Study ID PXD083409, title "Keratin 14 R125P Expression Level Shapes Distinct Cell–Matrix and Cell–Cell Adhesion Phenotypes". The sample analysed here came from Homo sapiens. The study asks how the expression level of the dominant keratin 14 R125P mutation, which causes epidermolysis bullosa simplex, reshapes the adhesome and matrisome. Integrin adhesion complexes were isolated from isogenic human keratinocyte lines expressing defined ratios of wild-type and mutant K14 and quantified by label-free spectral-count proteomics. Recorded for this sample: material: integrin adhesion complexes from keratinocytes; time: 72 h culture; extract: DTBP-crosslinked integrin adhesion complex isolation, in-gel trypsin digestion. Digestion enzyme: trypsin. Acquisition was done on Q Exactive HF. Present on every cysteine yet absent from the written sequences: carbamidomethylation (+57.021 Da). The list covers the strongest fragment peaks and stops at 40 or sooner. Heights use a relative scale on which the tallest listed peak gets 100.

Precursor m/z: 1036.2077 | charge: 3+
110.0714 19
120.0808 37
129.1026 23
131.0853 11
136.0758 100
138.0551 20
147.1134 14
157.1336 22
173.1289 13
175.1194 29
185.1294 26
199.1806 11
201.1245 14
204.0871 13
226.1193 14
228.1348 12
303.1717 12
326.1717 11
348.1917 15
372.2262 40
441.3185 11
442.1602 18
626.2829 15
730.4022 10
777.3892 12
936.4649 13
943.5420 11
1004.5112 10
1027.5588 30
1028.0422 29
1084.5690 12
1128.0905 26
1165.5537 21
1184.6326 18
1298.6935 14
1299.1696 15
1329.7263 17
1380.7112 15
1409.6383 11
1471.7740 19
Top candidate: ALYYDLISNPDIHGTYKDLLASVTAPQK, 90%
Mods: none; Chemical formula: C142H220N34O44; Theoretical neutral mass: 3105.6023 Da; Precursor mass error: -0.3 ppm; Matched intensity: 61%; Bonds covered: 11 of 27; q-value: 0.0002; Species: Bos taurus; Order taken from the database: A1-L2, P10-A21, S22-A25, P26-Q27
Ions assigned:
- imm(H), 110.07
- y1-H2O, 129.10
- imm(Y), 136.08
- y1, 147.11
- a2, 157.13
- int. IS-CO, 173.13
- b2, 185.13
- int. IS, 201.12
- int. PQ, 226.12
- int. PDI, 326.17
- b3, 348.19
- y3, 372.23
- int. YYD, 442.16
- b5, 626.28
- y7, 730.40
- y19++, 1027.56
- y20++, 1084.57
- y21++, 1128.09
- y22++, 1184.63
- y24++, 1298.69
- b27-H2O++, 1471.77